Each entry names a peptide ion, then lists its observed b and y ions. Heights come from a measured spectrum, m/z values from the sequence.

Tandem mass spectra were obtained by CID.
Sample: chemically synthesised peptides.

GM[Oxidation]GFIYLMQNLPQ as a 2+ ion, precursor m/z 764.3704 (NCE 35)
244.1292	31	y2
357.2133	4	y3
409.1540	3	b4
471.2562	3	y4
522.2381	13	b5
599.3148	20	y5
685.3014	15	b6
730.3552	26	y6
798.3855	18	b7
843.4393	14	y7
929.4260	26	b8
1006.5026	23	y8
1057.4845	9	b9
1119.5867	5	y9
1171.5275	9	b10
1266.6552	2	y10
1284.6116	100	b11
1381.6643	3	b12

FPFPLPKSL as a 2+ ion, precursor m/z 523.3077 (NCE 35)
219.1339	12	y2
245.1284	43	b2
279.1865	2	y5++
327.7129	10	y6++
347.2289	2	y3
392.1969	49	b3
401.2471	88	y7++
414.2444	3	b7++
444.2816	47	y4
449.7735	38	y8++
457.7604	58	b8++
489.2496	2	b4
557.3657	8	y5
602.3337	30	b5
654.4185	100	y6
699.3865	3	b6
801.4869	48	y7
827.4814	35	b7
898.5397	3	y8
914.5134	6	b8

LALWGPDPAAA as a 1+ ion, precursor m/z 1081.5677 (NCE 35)
329.1819	10	y4
444.2089	1	y5
484.2918	8	b4
541.2617	38	y6
598.2831	72	y7
638.3661	3	b6
753.3930	39	b7
784.3624	75	y8
850.4457	2	b8
897.4465	36	y9
921.4828	52	b9
992.5200	100	b10

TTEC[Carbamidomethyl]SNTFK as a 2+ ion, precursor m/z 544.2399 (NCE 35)
203.1026	19	b2
294.1812	8	y2
332.1452	6	b3
395.2289	12	y3
443.1922	21	y7++
492.1759	12	b4
493.7160	23	y8++
509.2718	19	y4
579.2079	4	b5
596.3038	38	y5
693.2509	2	b6
756.3345	71	y6
794.2985	4	b7
885.3771	100	y7
941.3669	8	b8
986.4247	4	y8

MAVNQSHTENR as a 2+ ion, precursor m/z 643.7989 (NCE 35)
289.1619	16	y2
302.1533	11	b3
372.1752	3	y6++
416.1962	11	b4
418.2045	16	y3
493.2259	58	y8++
499.7216	5	b9++
519.2521	47	y4
542.7601	55	y9++
544.2548	16	b5
578.2787	26	y10++
631.2868	18	b6
656.3110	45	y5
743.3431	100	y6
768.3458	24	b7
869.3934	13	b8
871.4017	24	y7
985.4446	47	y8
998.4360	11	b9
1084.5131	8	y9

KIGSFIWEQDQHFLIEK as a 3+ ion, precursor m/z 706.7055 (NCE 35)
276.1554	4	y2
389.2395	5	y3
393.7291	3	y6++
457.7584	2	y7++
502.3235	5	y4
515.2719	3	y8++
533.3082	2	b5
545.2900	2	b9++
579.3011	5	y9++
602.8035	6	b10++
643.8224	5	y10++
646.3923	8	b6
649.3920	8	y5
666.8328	7	b11++
735.3622	6	b12++
736.8621	8	y11++
786.4509	10	y6
793.4041	7	y12++
808.8964	6	b13++
832.4716	10	b7
865.4385	19	b14++
866.9383	9	y13++
910.4543	6	y14++
914.5094	7	y7
921.9805	20	b15++
938.9650	100	y15++
961.5142	14	b8
986.5018	27	b16++
995.5071	92	y16++
1029.5364	7	y8
1157.5950	4	y9
1204.5997	6	b10
1286.6376	3	y10
1332.6583	1	b11
1472.7168	3	y11

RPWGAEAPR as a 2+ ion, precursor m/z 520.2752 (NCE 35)
175.1190	33	y1
249.1346	33	b4++
254.1611	22	b2
272.1717	22	y2
284.6532	11	b5++
343.2088	96	y3
384.6930	9	b7++
433.2194	9	b8++
440.2405	2	b3
442.2247	39	y8++
472.2514	4	y4
497.2619	17	b4
543.2885	2	y5
568.2991	11	b5
600.3100	13	y6
697.3416	100	b6
768.3787	52	b7
786.3893	17	y7
865.4315	22	b8
883.4421	65	y8

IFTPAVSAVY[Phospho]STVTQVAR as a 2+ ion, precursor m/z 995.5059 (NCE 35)
345.2245	4	y3
362.2074	2	b3
459.2602	1	b4
473.2831	4	y4
530.2973	2	b5
574.3307	24	y5
602.2921	1	y10++
629.3657	7	b6
637.8107	2	y11++
673.3992	8	y6
681.3267	2	y12++
716.3978	3	b7
730.8609	3	y13++
766.3795	2	y14++
774.4468	6	y7
787.4349	4	b8
814.9058	100	y15++
861.4789	15	y8
865.4297	34	y16++
886.5033	7	b9
938.9639	5	y17++
1104.5085	26	y9
1129.5330	6	b10
1203.5769	17	y10
1216.5649	4	b11
1274.6140	17	y11
1317.6127	5	b12
1361.6461	44	y12
1416.6810	6	b13
1460.7145	8	y13
1517.7288	3	b14
1531.7516	2	y14
1628.8043	5	y15
1645.7874	3	b15
1729.8521	1	y16
1744.8557	3	b16
1815.8928	4	b17

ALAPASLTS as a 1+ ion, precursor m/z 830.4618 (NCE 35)
256.1656	1	b3
424.2554	5	b5
511.2875	8	b6
575.3035	100	y6
624.3715	48	b7
646.3406	25	y7
725.4192	40	b8
759.4247	2	y8

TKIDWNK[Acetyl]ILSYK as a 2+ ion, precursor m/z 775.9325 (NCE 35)
230.1499	9	b2
310.1761	7	y2
343.2340	14	b3
397.2082	27	y3
458.2609	20	b4
464.7480	1	b7++
510.2922	27	y4
547.3057	2	y8++
577.8320	1	b9++
621.3481	3	b10++
623.3763	16	y5
644.3402	12	b5
661.3611	7	y10++
702.8797	5	b11++
725.4086	13	y11++
758.3832	12	b6
793.4818	13	y6
907.5247	34	y7
928.4887	12	b7
1041.5728	24	b8
1093.6040	57	y8
1154.6569	36	b9
1208.6310	96	y9
1241.6888	15	b10
1321.7151	100	y10
1404.7522	14	b11

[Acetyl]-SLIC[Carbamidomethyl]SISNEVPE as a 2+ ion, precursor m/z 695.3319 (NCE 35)
243.1339	2	b2
245.1132	46	y2
344.1816	2	y3
356.2180	5	b3
473.2242	1	y4
516.2487	4	b4
587.2672	3	y5
603.2807	5	b5
674.2991	14	y6
716.3647	3	b6
787.3832	2	y7
803.3968	5	b7
874.4153	3	y8
917.4397	1	b8
1034.4459	5	y9
1046.4823	7	b9
1145.5507	100	b10
1147.5299	3	y10